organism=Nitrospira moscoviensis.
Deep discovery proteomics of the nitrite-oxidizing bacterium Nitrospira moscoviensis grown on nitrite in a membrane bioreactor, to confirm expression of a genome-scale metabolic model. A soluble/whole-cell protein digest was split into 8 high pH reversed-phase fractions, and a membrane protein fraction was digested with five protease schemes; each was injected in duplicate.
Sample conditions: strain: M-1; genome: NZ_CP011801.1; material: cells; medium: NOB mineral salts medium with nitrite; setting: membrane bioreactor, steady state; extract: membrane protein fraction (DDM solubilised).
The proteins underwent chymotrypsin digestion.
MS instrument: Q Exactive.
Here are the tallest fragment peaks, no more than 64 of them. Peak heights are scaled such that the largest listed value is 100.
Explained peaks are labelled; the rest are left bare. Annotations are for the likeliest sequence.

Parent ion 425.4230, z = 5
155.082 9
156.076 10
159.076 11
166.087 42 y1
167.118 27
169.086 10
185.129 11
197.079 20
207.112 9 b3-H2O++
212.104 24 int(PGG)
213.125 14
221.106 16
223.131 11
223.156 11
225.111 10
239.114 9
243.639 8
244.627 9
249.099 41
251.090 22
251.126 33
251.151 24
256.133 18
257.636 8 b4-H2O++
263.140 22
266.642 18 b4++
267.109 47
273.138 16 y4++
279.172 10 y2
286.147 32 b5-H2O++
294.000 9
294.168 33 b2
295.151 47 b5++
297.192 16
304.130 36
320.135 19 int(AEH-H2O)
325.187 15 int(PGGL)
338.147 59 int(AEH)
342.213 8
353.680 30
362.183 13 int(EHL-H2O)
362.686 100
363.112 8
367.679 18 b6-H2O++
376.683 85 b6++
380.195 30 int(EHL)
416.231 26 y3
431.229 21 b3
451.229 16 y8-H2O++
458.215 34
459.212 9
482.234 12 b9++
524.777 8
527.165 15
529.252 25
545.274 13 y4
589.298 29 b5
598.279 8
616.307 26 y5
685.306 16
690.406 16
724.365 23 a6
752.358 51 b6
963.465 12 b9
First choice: RHHTGYPGGLKTTTAEHLF (0.99)
Modifications: none | Elemental formula: C95H143N29O27 | Theoretical neutral mass: 2122.0708 Da | Error: +3.7 ppm | Cleavages seen: 11 of 18 | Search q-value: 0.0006 | Protein: Large ribosomal subunit protein uL13 (rplM, A0A0K2GC42) | Protein positions: 75-93 | Species: Nitrospira moscoviensis | Precursor neutral mass: 2122.079 Da